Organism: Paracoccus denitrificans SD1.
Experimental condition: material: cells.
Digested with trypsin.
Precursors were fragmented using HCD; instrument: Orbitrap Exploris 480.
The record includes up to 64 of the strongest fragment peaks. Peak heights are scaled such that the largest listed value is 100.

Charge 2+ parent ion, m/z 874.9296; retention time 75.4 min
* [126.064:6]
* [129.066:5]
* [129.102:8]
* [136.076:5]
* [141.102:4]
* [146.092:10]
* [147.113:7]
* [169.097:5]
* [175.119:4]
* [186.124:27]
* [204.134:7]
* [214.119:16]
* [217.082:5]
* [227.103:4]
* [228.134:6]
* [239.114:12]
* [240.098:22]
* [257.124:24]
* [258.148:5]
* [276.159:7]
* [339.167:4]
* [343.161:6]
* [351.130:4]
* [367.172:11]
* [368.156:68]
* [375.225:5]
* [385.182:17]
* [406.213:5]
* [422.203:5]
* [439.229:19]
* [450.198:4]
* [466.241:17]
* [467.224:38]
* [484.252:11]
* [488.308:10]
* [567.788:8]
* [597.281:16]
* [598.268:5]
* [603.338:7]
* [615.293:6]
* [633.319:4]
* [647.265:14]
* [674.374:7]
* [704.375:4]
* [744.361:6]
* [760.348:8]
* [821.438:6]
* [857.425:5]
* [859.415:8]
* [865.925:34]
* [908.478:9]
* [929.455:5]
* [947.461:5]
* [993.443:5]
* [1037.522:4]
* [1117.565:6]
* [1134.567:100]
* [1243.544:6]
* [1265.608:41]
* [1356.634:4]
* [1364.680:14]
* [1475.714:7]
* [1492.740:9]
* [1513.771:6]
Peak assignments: [(147.113, "y1"), (276.159, "y2"), (375.225, "y3"), (488.308, "y4"), (603.338, "y5"), (674.374, "y6"), (821.438, "y7"), (908.478, "y8"), (1037.522, "y9"), (1134.567, "y10"), (567.788, "y10 2+"), (1265.608, "y11"), (1364.680, "y12"), (1492.740, "y13"), (257.124, "b2"), (385.182, "b3"), (484.252, "b4"), (615.293, "b5"), (129.102, "y1-H2O"), (258.148, "y2-H2O"), (1475.714, "y13-NH3"), (239.114, "b2-H2O"), (240.098, "b2-NH3"), (367.172, "b3-H2O"), (368.156, "b3-NH3"), (466.241, "b4-H2O"), (467.224, "b4-NH3"), (597.281, "b5-H2O"), (598.268, "b5-NH3"), (1243.544, "b11-H2O"), (1356.634, "b12-H2O"), (865.925, "parent-H2O 2+"), (217.082, "int(ES)"), (227.103, "int(PE)"), (228.134, "int(QV)"), (647.265, "int(PESFAD)")]
Putative IDs:
- QQQVMPESFADLVEK (confidence 99%)
Modified residues: none | Elemental formula: C76H121N19O26S | Calculated monoisotopic mass: 1747.8451 Da | Precursor error: -0.3 ppm | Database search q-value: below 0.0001 | Species: Paracoccus denitrificans | Measured neutral mass: 1747.845 Da | Residues whose order the peaks leave open: none